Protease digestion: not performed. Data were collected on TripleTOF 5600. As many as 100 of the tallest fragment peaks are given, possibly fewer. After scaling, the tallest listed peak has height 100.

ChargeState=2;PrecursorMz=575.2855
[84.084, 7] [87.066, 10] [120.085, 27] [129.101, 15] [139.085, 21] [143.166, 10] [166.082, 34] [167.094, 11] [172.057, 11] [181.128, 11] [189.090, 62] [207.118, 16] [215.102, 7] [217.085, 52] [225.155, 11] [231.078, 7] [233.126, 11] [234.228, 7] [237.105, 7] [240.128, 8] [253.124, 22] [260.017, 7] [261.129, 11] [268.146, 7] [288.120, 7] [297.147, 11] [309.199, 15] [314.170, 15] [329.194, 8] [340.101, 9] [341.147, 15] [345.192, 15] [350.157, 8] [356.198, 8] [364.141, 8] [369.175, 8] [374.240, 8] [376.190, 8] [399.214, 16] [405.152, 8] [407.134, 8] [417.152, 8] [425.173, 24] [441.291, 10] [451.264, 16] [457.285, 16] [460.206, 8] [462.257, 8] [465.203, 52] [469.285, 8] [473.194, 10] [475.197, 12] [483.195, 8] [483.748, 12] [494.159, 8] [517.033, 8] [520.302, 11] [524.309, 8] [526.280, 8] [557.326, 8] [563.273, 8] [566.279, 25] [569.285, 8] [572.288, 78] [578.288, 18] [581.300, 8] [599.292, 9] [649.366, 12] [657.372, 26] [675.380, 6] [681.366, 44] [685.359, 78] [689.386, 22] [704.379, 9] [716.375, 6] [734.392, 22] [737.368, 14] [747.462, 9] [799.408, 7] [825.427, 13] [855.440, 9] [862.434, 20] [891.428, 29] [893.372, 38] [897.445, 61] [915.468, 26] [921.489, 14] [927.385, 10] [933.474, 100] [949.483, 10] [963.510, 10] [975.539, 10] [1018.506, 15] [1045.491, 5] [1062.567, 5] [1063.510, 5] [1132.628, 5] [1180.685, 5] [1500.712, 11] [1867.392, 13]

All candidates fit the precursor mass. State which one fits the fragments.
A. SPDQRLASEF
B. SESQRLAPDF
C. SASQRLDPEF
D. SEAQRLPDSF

D, that is, SEAQRLPDSF.

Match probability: 99%
Peak annotations: 253.124 = y2, 465.203 = y4, 578.288 = y5, 734.392 = y6, 862.434 = y7, 933.474 = y8, 217.085 = b2, 288.120 = b3, 572.288 = b5, 685.359 = b6, 897.445 = b8, 716.375 = y6-H2O, 915.468 = y8-H2O, 1045.491 = y9-NH3, 483.748 = b9-H2O^2, 189.090 = a2, 657.372 = a6, 566.279 = p-H2O^2